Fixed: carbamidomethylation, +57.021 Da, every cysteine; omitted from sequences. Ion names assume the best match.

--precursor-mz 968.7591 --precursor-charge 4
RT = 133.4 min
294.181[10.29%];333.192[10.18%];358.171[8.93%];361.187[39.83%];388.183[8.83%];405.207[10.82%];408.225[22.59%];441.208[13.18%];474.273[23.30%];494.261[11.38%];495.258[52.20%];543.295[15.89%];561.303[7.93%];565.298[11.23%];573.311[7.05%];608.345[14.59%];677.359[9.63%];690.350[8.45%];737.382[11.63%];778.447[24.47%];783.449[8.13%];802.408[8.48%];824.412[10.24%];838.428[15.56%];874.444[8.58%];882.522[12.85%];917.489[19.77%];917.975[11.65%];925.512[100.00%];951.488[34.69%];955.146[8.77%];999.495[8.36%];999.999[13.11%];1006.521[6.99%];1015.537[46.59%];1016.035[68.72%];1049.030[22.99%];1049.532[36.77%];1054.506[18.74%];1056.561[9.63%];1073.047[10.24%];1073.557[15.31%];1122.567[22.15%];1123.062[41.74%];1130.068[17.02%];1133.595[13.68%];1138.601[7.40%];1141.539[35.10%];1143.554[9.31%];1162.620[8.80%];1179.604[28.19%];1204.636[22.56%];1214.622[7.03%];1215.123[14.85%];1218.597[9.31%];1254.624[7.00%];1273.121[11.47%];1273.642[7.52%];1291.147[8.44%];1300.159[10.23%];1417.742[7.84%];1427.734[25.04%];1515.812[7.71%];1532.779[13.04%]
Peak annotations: 1133.60 -> y10+; 1204.64 -> y11+ +A; 1417.74 -> y13+ +NV; 1532.78 -> y14+ +D; 1015.54 -> y19++; 677.36 -> y19+++; 1073.05 -> y20++ +D; 1130.07 -> y21++ +N; 1179.60 -> y22++ +V; 1138.60 -> y32+++; 388.18 -> b4+; 608.35 -> b12++; 1006.52 -> y19-H2O++; 441.21 -> b5-H2O+; 802.41 -> b8-H2O+; 1016.04 -> y19++ iso1; 1073.56 -> y20++ iso1
Candidate: ATNTAFTLAKPVIGEVNDPVSTIDNVASETLAKVEEK, 90%
Modified residues: none
Protein match: Perilipin (NEMVEDRAFT_v1g237612, A7SZB9)
Order not fixed by the main ion series: A1-T4, F6-V12, I13-E15, P19-I23, N25-V26, S28-K37

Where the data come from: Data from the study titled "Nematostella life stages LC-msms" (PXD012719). Sample origin: Nematostella vectensis. Digestion enzyme: trypsin. Note that the data were acquired on Q Exactive with HCD fragmentation.